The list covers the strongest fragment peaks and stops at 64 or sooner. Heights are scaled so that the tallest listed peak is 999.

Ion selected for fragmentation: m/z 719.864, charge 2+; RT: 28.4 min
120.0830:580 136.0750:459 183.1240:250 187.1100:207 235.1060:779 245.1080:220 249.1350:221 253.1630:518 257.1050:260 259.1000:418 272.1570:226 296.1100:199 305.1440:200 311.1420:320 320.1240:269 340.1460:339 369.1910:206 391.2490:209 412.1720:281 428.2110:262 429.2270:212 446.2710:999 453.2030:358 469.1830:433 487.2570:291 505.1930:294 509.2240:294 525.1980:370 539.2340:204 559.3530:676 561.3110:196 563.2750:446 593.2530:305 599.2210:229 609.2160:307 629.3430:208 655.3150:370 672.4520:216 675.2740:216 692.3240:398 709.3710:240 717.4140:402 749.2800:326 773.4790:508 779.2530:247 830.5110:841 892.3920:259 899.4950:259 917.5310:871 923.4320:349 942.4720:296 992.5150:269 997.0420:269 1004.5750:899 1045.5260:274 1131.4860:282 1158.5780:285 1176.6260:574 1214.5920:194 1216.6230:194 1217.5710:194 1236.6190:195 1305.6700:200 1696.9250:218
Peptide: DFGDSSGTLISRAL (firm, 99%)
Molecular formula: C61H99N17O23
Share of listed intensity explained: 36%
Bonds covered: 9 of 13
Protein: Melanocyte protein PMEL (PMEL, P40967)
Observed mass: 1437.713 Da
Order not shown by the fragments: D1-F2, S11-L14
Annotation:
y(4) 446.2710
y(10) 1004.5750
y(9) 917.5310
y(8) 830.5110
a(2) 235.1060
y(5) 559.3530
Imm-F 120.0830
y(12) 1176.6260
y(7) 773.4790
b(8)-H2O 749.2800
b(6) 609.2160
b(3) 320.1240
y(6) 672.4520
y(13)-H2O 1305.6700

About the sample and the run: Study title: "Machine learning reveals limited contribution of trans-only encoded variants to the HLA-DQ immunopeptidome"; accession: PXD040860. Origin (species): Homo sapiens. Was there a digestion step? No, the peptides were measured without protease treatment. Tandem mass spectra were obtained on TripleTOF 5600.